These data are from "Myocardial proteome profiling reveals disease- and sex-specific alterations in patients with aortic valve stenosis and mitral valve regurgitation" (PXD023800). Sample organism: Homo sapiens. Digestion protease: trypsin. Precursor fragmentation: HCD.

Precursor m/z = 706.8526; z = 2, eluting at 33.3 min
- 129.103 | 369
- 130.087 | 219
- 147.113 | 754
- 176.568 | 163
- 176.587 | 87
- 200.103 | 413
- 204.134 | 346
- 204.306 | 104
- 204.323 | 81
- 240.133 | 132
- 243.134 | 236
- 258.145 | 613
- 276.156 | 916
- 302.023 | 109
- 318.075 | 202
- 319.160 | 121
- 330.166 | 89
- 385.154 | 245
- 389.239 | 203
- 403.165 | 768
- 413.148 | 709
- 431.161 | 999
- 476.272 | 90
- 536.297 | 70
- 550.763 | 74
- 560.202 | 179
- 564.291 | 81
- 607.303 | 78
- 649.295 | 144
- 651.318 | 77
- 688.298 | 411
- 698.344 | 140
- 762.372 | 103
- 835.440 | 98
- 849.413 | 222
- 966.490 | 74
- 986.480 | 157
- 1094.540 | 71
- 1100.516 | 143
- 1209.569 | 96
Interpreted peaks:
ion	m/z
y1	147.113
y2	204.134
y3	319.160
y6	649.295
y7	762.372
y8	849.413
y9	986.480
y10	1100.516
y10^2	550.763
y11^2	607.303
b2	200.103
b5	564.291
b6	651.318
b8	835.440
b9	966.490
b10	1094.540
b11	1209.569
y1-H2O	129.103
y1-NH3	130.087
a5	536.297
p-NH3^2	698.344
Best match: AQINHSIAMQN[+0.9840]GK [99%]
Monoisotopic mass: 1411.6878 Da; Error: +2.0 ppm; Share of listed intensity explained: 38%; Bonds covered: 11 of 12; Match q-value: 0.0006; From protein: Myozenin-2 (MYOZ2, Q9NPC6); Location: 79-91; Precursor neutral mass: 1411.691 Da; Order not fixed by the main ion series: A1-Q2